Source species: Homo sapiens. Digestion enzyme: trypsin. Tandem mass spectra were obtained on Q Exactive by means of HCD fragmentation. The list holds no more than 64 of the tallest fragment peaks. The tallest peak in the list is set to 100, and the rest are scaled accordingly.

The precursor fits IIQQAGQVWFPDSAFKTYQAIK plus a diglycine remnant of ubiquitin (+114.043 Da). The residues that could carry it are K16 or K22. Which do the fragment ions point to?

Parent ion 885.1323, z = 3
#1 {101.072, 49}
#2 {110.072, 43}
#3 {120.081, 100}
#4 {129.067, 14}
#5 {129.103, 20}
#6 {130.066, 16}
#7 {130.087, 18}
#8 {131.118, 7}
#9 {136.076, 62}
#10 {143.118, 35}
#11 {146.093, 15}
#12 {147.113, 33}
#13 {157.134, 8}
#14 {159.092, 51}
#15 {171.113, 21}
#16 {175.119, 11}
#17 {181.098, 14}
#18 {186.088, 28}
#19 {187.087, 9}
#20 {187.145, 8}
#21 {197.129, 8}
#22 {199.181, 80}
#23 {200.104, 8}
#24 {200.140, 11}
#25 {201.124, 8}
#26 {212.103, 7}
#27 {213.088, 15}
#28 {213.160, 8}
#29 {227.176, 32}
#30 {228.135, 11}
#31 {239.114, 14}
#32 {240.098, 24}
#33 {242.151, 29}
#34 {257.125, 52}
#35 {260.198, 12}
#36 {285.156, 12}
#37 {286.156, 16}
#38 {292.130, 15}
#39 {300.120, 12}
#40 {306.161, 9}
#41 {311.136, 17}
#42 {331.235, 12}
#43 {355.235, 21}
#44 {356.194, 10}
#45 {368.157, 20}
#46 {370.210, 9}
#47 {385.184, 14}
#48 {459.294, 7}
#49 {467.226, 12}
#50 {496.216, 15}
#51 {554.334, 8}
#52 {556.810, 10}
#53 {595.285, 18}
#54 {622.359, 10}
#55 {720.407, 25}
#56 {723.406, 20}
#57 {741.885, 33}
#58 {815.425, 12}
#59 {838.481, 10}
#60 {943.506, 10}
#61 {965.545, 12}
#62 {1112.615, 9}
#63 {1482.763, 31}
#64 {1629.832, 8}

ion(s): y1+ at 147.113, y3+ at 331.235 and y6+ at 723.406 | fits: K16 | does not fit: K22. Answer: K16 (IIQQAGQVWFPDSAFK[+114.0429]TYQAIK).

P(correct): 0.99
Fragment matches: 120.081 -> immonium F, 199.181 -> a2+, 136.076 -> immonium Y, 257.125 -> QQ internal, 159.092 -> immonium W, 101.072 -> immonium Q, 147.113 -> y1+, 741.885 -> y12++, 227.176 -> b2+, 1482.763 -> y12+, 242.151 -> IQ internal, 186.088 -> GQ internal, 355.235 -> b3+, 129.103 -> y1-H2O+, 723.406 -> y6+, 130.087 -> y1-NH3+, 286.156 -> VW internal, 213.088 -> PD internal, 292.130 -> YQ internal, 129.067 -> AG internal, 385.184 -> QQAG internal, 285.156 -> GQV internal, 331.235 -> y3+, 815.425 -> y13++, 300.120 -> PDS internal, 965.545 -> y7+, 260.198 -> y2+, 200.140 -> QV-CO internal, 228.135 -> QV internal, 556.810 -> y8++, 356.194 -> AGQV internal, 622.359 -> y5+, 838.481 -> b8+, 1112.615 -> y8+, 370.210 -> IQQ internal, 554.334 -> b5+, 200.104 -> QA internal, 1629.832 -> y13+, 459.294 -> y4+